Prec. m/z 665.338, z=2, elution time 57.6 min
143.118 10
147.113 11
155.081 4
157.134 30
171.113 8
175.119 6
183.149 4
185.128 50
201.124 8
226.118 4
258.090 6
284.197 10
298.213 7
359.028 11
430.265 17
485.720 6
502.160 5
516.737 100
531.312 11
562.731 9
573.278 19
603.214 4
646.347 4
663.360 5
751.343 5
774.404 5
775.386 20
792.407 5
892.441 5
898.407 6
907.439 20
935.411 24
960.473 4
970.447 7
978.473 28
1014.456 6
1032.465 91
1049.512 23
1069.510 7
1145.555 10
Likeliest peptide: AILPC(cam)Q(deam)DTPSVK (confident)
Monoisotopic mass: 1328.6646 Da
Explained intensity: 67%
Precursor neutral mass: 1328.661 Da
Residues the ladder does not order: A1-I2, P9-V11
Labelled peaks: 147.11: y1 | 157.13: a2 | 185.13: b2 | 258.09: PC(cam) internal | 298.21: b3 | 430.27: y4 | 502.16: PC(cam)Q(deam)D internal | 516.74: y9^2 | 531.31: y5 | 573.28: y10^2 | 646.35: y6 | 775.39: y7 | 935.41: y8 | 1014.46: y9-H2O | 1032.47: y9 | 1145.56: y10

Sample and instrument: Sample from Homo sapiens. Recorded for this sample: strain: NB4; material: cells; medium: RPMI-1640; method: label-free nanoLC-MS/MS, Q Exactive, Top10 HCD. Digestion of the proteins employed trypsin. Ions fragmented via HCD.